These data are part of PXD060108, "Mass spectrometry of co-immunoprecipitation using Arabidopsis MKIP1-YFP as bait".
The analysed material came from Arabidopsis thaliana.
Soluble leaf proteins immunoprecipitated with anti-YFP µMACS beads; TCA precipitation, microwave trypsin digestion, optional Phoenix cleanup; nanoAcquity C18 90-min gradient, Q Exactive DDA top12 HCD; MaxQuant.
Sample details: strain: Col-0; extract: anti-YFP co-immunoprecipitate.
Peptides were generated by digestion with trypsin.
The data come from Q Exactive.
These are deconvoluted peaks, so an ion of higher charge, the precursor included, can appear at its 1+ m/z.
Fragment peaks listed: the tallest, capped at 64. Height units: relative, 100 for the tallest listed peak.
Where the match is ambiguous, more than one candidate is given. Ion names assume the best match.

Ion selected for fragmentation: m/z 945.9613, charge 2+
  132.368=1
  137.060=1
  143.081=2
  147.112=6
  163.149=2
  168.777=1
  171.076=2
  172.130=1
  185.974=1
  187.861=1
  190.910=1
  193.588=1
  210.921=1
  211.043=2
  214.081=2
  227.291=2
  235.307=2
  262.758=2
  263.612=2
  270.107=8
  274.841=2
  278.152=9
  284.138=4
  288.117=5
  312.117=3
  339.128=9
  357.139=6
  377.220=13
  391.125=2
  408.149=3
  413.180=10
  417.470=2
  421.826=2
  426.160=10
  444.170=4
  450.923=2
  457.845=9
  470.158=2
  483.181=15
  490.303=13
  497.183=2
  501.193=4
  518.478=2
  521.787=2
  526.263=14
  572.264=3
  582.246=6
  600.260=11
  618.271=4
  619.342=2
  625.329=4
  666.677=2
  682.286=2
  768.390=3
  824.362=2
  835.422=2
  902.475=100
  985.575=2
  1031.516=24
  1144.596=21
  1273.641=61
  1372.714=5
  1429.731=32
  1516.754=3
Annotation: y1 at 147.112; y2 at 278.152; y3 at 377.220; y4 at 490.303; y5 at 619.342; y7 at 902.475; y8 at 1031.516; y9 at 1144.596; y10 at 1273.641; y11 at 1372.714; y12 at 1429.731; y13 at 1516.754; b3 at 288.117; b7 at 618.271; b3-18 at 270.107; b4-18 at 357.139; b5-18 at 444.170; b6-18 at 501.193; b7-18 at 600.260; internal-PW at 284.138; internal-EPW at 413.180; internal-LEPW at 526.263; internal-PWEIV at 625.329
Match: EGTSSGVELEPWEIVMK
Probability: 99%
Could also be: none in contention
Modified residues: none; Explained intensity: 75%; Backbone bonds with an ion: 13 of 16; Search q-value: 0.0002; Neutral mass: 1889.908 Da; Residues whose order the peaks leave open: E1-T3, P11-W12